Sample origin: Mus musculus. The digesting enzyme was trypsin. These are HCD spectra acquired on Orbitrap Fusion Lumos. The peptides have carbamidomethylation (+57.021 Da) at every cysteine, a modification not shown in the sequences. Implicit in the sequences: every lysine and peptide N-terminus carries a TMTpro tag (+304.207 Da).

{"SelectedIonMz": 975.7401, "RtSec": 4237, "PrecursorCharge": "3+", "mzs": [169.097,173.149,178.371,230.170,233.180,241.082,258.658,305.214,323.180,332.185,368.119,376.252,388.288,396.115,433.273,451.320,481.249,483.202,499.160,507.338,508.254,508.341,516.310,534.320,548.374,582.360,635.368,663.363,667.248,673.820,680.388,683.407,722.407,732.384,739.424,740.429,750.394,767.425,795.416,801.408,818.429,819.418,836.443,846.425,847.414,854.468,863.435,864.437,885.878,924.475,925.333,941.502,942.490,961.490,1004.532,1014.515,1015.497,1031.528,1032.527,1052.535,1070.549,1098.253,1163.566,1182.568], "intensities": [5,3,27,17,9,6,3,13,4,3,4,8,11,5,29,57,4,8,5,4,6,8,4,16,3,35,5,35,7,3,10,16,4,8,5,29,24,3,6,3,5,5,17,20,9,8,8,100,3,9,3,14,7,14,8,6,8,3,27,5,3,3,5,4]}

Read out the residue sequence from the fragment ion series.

The neutral mass is 2924.198 Da for the 3+ precursor at m/z 975.7401.

Stepping through the y ions from the C-terminus, beginning from water plus a proton (19.018):
y1 451.320: +432.302 = K(+304.21)
y2 582.360: +131.040 = M
y3 683.407: +101.047 = T
y4 740.429: +57.022 = G
y5 854.468: +114.039 = N
y6 941.502: +87.034 = S
y7 1070.549: +129.047 = E
Between the last y ion and the whole peptide (MH+): 1854.66 = an open gap

b ladder (N-terminus first), start = proton (1.007):
b1 433.273: +432.266 = Q with the terminal +304.21
b2 534.320: +101.047 = T
b3 663.363: +129.043 = E
b4 750.394: +87.031 = S
b5 864.437: +114.043 = N
b6 961.490: +97.053 = P
b7 1032.527: +71.037 = A
b8 1163.566: +131.039 = M

The complement of y 1070.549 lies 692.10 from b 1163.566: an open gap

These steps get as far as QTESNPAM[692.10 Da]ESNGTMK, leaving the gaps open.

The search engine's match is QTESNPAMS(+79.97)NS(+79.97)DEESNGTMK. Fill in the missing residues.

- S(+79.97)NS(+79.97)DE: calculated 692.109, observed 692.10
Calculated mass 2924.210 Da; observed 2924.198 Da.

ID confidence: 0.99
Fragment matches: b5 at 864.437, y1 at 451.320, y2 at 582.360, b3 at 663.363, b1 at 433.273, y4 at 740.429, b7 at 1032.527, b4 at 750.394, b5-H2O at 846.425, a5 at 836.443, b2 at 534.320, y3 at 683.407, y6 at 941.502, b6 at 961.490, whole tag at 305.214, b5-NH3 at 847.414, y6-NH3 at 924.475, b7-NH3 at 1015.497, a7 at 1004.532, y5 at 854.468, b4-H2O at 732.384, b7-H2O at 1014.515, int(PA) at 169.097, y7-H2O at 1052.535, b8 at 1163.566, a3 at 635.368, y8-NH3 at 1182.568, b2-H2O at 516.310, y7 at 1070.549